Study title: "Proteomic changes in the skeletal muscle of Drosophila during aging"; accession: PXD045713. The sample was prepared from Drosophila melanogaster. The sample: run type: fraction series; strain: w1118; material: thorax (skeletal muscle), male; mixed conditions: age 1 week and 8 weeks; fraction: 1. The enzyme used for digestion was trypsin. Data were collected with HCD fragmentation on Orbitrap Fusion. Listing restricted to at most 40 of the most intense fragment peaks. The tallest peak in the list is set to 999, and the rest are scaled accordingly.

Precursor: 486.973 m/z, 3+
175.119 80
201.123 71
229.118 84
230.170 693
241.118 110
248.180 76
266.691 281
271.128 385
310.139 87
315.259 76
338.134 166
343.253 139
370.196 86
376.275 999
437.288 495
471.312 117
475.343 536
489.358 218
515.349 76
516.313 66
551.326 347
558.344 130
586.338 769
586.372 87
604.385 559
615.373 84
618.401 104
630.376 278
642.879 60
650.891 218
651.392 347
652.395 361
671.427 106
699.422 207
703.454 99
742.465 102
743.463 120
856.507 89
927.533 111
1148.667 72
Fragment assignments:
376.28,y1
266.69,y2²⁺
437.29,y5²⁺
343.25,b1
471.31,b2
586.34,b3
699.42,b4
927.53,b6
515.35,y2-NH3
630.38,y3-NH3
743.46,y4-NH3
315.26,a1
558.34,a3
671.43,a4
201.12,internal DL-CO
229.12,internal DL
230.17,intact tag
Interpretation: (tmt)-LQDLIDRK(tmt) (near certain)
Mods: a TMT 6/10/11-plex tag on the N-terminus and a TMT 6/10/11-plex tag on K8; Share of listed intensity explained: 52%; Bond coverage: 6 of 7; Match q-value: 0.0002; Protein: Conserved oligomeric Golgi complex subunit 2 (Cog2, Q9VF78); Position in protein: 150-157; Organism: Drosophila melanogaster